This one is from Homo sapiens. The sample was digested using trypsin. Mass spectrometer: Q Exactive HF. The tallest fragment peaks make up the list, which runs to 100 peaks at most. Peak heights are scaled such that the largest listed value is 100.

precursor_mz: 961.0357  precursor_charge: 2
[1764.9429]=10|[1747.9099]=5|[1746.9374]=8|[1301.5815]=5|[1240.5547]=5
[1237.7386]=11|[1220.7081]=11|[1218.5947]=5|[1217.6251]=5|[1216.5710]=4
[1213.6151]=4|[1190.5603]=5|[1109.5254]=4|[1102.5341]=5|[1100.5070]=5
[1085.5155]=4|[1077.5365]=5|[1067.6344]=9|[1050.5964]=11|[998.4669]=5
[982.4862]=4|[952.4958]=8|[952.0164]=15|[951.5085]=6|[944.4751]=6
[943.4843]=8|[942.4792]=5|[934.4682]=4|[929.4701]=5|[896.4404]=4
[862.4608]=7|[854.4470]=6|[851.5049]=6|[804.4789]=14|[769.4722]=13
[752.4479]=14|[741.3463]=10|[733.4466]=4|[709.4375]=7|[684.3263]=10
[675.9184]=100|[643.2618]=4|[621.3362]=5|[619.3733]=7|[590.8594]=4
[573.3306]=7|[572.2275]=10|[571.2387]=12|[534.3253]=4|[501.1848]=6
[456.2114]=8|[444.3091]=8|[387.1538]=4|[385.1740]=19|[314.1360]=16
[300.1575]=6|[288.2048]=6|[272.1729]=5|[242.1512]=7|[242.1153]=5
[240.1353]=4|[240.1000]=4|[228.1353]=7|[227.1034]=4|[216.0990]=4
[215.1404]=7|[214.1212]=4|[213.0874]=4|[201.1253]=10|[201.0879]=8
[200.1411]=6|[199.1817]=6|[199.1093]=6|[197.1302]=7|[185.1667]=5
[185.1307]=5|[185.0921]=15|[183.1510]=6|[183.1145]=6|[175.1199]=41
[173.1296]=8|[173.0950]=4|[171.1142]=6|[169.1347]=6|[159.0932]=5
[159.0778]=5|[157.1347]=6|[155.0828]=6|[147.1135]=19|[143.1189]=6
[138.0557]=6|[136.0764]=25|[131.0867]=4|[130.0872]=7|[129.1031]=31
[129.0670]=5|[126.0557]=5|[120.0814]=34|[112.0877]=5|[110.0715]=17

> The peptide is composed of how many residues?
19 amino acid residues.

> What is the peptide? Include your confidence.
(+42.01)-AAEAADLGLGAAVPVELRR [99%]

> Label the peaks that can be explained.
112.0877 (R-NH3 immonium); 129.0670 (int(GA)); 143.1189 (int(LG-CO)); 169.1347 (int(VP-CO)); 171.1142 (int(LG)); 173.0950 (int(AE-CO)); 175.1199 (y1); 185.0921 (b2); 197.1302 (int(VP)); 201.0879 (int(AE)); 228.1353 (int(GLG)); 242.1512 (int(LGA)); 300.1575 (int(ADL)); 314.1360 (b3); 385.1740 (b4); 387.1538 (int(EAAD)); 444.3091 (y3); 456.2114 (b5); 534.3253 (y10²⁺); 571.2387 (b6); 590.8594 (y11²⁺); 619.3733 (y12²⁺); 675.9184 (y13²⁺); 684.3263 (b7); 741.3463 (b8); 752.4479 (y6-NH3); 769.4722 (y6); 804.4789 (y16²⁺); 851.5049 (y7-NH3); 854.4470 (b9); 952.0164 (precursor-H2O²⁺); 982.4862 (b11); 1050.5964 (y10-NH3); 1067.6344 (y10); 1220.7081 (y12-NH3); 1237.7386 (y12); 1746.9374 (b18)

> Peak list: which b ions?
b2, b3, b4, b5, b6, b7, b8, b9, b11 and b18.

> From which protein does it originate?
General transcription factor 3C polypeptide 5 (GTF3C5, Q9Y5Q8), residues 2 to 20.

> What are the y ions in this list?
y1, y3, y6, y10, y11, y12, y13 and y16.